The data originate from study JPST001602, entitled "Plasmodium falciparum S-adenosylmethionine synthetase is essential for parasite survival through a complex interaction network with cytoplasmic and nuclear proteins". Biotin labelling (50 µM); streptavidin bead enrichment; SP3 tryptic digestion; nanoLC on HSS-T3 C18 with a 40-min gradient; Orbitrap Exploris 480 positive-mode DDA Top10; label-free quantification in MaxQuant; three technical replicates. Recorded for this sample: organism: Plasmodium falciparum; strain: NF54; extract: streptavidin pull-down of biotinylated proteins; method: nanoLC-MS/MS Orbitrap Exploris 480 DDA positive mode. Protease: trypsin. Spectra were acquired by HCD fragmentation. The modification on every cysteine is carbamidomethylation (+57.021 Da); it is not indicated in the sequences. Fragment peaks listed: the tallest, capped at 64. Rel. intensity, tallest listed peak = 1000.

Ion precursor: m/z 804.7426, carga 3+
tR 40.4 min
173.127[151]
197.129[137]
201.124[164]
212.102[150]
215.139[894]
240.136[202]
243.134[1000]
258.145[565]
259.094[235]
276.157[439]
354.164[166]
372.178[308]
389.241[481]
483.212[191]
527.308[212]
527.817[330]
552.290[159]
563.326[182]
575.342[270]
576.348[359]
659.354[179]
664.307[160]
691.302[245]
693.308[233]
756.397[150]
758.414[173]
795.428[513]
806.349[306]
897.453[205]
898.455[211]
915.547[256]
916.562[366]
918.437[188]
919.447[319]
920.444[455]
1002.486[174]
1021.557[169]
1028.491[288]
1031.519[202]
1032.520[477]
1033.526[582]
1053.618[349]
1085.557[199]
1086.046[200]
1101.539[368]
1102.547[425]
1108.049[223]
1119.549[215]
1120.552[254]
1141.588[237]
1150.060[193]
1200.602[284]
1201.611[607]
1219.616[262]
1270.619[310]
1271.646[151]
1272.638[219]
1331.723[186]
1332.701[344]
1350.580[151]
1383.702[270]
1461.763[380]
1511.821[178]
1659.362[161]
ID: LEEVDDSLKLELMNYCSLLK
Probability correct: 0.90
Modified residues: only the fixed ones
Formula: C105H174N24O36S2
Monoisotopic mass: 2411.1964 Da
Precursor error: +4.0 ppm
Share of listed intensity explained: 27%
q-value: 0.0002
Identified fragments: 215.139: a2 | 243.134: b2 | 354.164: b3-H2O | 372.178: b3 | 756.397: y12²⁺ | 897.453: y7 | 898.455: y7 isotope | 1028.491: y8 | 1085.557: y18²⁺ | 1141.588: y9 | 1150.060: y19²⁺ | 1270.619: y10 | 1271.646: b11 | 1272.638: b11 isotope | 1383.702: y11 | 1511.821: y12